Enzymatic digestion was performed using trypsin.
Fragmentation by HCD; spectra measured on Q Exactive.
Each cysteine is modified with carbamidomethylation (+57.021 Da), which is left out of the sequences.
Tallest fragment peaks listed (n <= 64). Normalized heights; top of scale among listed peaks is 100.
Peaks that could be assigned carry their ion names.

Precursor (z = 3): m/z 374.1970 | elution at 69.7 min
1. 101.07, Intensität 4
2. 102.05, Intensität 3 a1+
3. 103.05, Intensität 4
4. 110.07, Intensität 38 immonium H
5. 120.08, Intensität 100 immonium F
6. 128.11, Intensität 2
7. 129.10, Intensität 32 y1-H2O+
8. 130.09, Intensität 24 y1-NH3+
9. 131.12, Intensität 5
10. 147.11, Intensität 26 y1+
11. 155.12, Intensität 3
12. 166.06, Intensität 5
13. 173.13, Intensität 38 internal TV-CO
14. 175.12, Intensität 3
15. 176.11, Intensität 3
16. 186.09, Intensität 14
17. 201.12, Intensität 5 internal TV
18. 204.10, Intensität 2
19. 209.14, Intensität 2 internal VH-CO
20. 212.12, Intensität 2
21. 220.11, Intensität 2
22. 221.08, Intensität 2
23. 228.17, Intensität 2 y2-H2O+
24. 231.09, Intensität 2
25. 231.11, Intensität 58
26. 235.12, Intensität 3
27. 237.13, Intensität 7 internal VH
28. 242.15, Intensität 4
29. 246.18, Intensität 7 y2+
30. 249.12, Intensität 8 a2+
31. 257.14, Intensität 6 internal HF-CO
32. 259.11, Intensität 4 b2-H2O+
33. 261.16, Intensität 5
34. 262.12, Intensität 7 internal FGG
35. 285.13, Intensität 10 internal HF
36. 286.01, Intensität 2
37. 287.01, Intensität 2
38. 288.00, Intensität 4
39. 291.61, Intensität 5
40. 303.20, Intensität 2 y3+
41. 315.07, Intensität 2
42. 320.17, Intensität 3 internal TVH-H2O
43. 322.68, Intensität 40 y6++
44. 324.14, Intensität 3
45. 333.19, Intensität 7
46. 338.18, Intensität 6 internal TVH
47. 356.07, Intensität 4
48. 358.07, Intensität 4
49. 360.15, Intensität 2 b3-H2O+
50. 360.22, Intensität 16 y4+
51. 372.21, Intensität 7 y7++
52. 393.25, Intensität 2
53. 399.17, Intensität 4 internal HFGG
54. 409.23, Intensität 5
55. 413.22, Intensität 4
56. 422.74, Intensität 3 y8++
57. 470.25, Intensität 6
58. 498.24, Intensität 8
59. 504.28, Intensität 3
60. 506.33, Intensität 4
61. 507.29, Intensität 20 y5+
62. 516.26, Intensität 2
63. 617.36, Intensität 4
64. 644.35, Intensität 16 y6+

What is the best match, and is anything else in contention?
EFTVHFGGVK
Conf.: 99%

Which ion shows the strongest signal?
Peak m/z 120.08 -> immonium F: the immonium ion of phenylalanine.